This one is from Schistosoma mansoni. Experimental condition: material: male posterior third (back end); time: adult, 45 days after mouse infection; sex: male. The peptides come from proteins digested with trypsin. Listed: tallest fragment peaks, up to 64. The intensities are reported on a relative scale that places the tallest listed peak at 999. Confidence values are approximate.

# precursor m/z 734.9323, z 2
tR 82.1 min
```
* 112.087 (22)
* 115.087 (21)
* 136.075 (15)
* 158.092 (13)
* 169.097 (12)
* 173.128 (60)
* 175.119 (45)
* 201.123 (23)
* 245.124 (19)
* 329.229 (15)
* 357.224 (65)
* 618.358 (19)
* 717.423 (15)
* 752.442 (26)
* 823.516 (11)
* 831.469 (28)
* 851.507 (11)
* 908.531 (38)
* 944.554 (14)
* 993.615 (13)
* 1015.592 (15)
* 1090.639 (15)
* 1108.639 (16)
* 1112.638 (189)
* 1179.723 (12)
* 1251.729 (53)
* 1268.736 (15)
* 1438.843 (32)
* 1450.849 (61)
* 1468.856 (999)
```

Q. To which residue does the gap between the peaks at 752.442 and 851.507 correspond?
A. The gap amounts to 99.065; the matching residue is valine (V) at residue mass 99.068.

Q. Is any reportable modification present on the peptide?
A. Negative.

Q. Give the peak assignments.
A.
175.119 y_1
618.358 y_6
717.423 y_7
831.469 y_8
944.554 y_9
1015.592 y_10
1112.638 y_11
1268.736 y_12
201.123 b_2
357.224 b_3
752.442 b_7
851.507 b_8
908.531 b_9
1108.639 b_11
158.092 y_1-NH3
245.124 y_2-NH3
1251.729 y_12-NH3
1090.639 b_11-H2O
173.128 a_2
329.229 a_3
823.516 a_8
1468.856 precursor
112.087 immonium R-NH3

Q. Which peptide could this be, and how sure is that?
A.
* SIRPAINVGLSVSR 99%

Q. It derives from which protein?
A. ATP synthase subunit alpha (G4VLJ0), residues 395 to 408.

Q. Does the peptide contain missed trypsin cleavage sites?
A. Count: 0.

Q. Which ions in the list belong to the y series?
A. y1, y6, y7, y8, y9, y10, y11 and y12.

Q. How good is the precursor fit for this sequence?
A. Referenced to the computed m/z of 734.9334, the error is -1.4 ppm.